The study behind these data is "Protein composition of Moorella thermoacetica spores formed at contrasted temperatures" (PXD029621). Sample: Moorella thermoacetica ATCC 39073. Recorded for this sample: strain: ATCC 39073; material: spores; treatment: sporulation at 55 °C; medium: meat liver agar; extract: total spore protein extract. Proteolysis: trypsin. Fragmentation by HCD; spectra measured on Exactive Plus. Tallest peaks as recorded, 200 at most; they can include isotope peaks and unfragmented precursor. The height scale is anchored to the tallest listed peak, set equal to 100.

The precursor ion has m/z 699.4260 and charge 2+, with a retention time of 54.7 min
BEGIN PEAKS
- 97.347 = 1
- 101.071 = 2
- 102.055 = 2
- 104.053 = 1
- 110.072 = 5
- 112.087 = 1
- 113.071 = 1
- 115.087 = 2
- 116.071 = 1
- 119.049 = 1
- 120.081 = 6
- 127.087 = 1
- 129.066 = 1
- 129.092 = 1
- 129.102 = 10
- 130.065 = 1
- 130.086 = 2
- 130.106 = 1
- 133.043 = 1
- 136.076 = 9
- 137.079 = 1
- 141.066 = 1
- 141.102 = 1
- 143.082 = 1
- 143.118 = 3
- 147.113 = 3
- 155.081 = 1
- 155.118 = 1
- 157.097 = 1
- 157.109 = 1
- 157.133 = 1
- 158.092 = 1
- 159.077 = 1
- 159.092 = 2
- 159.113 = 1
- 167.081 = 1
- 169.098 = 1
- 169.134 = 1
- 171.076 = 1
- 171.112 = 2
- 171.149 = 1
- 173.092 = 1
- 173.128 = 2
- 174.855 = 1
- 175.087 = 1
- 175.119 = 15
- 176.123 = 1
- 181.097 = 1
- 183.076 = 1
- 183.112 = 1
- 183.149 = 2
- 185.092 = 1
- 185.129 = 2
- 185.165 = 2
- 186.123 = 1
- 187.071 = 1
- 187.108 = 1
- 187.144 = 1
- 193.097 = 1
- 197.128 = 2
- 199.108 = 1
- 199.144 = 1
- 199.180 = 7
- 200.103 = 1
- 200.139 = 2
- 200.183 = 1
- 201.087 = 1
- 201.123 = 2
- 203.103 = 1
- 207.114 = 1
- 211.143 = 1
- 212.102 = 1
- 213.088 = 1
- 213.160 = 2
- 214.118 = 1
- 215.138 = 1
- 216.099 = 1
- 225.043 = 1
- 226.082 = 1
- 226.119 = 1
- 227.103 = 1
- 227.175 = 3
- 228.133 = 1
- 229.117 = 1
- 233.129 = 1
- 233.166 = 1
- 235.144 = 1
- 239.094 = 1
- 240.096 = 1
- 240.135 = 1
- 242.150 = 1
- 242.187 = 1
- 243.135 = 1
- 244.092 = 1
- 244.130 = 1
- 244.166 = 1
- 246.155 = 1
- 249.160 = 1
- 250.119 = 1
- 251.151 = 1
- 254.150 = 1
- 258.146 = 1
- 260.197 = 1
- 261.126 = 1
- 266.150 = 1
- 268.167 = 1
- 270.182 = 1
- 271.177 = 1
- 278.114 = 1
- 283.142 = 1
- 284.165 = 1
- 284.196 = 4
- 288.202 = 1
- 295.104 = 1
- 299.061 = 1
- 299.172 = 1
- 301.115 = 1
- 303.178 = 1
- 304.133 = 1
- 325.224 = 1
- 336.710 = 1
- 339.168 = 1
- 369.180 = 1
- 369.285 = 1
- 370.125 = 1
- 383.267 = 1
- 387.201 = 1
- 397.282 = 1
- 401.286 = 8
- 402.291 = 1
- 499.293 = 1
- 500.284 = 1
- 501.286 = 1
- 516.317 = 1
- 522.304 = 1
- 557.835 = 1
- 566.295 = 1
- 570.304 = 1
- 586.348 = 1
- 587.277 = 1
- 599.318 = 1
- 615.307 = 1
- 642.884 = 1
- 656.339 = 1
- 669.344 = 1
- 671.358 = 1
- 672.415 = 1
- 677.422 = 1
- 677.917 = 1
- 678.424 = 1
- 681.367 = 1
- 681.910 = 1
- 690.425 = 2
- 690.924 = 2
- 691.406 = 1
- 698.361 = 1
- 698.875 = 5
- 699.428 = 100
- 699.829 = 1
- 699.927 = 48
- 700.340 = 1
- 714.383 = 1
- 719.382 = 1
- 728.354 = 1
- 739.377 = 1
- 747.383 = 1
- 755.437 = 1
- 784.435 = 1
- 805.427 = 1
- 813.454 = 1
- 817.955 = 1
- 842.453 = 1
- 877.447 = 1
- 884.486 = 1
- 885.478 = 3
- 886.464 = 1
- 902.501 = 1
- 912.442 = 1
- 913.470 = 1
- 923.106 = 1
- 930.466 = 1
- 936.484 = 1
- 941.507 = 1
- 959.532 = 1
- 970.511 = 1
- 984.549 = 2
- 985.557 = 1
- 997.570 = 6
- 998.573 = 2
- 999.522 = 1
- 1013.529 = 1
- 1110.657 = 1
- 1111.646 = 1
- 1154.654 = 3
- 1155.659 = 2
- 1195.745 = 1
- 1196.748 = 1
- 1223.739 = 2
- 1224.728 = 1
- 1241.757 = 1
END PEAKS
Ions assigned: 175.119 y1 +R, 288.202 y2 +L, 401.286 y3 +I, 516.317 y4 +D, 672.415 y5 +R, 902.501 y7 +TE, 557.835 y9^2 +LV, 586.348 y10^2 +G, 642.884 y11^2 +I, 227.175 b2 +LI, 284.196 b3 +G, 397.282 b4 +L, 997.570 b9, 499.293 b9^2, 1110.657 b10 +I, 1223.739 b11 +L, 157.109 y1-18, 158.092 y1-17, 271.177 y2-17, 784.435 y6-17, 884.486 y7-18, 885.478 y7-17, 984.549 y8-17, 1154.654 y10-17, 199.180 a2, 369.285 a4, 1195.745 a11, 690.425 parent-18^2, 699.428 parent^2, 270.182 int GLV, 383.267 int IGLV, 387.201 int TER, 102.055 imm. E, 112.087 imm. R-17, 176.123 y1 isotope, 200.183 a2 isotope, 402.291 y3 isotope, 690.924 parent-18^2 isotope, 699.927 parent^2 isotope, 985.557 y8-17 isotope, 998.573 b9 isotope, 1155.659 y10-17 isotope, 1196.748 a11 isotope
Likeliest peptide: LIGLVTERDILR - confident, 99%
Elemental formula: C62H112N18O18 | Theoretical neutral mass: 1396.8402 Da | Intensity explained: 60% | Backbone bonds with an ion: 10 of 11 | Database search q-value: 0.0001 | Measured neutral mass: 1396.837 Da | Order not shown by the fragments: T6-E7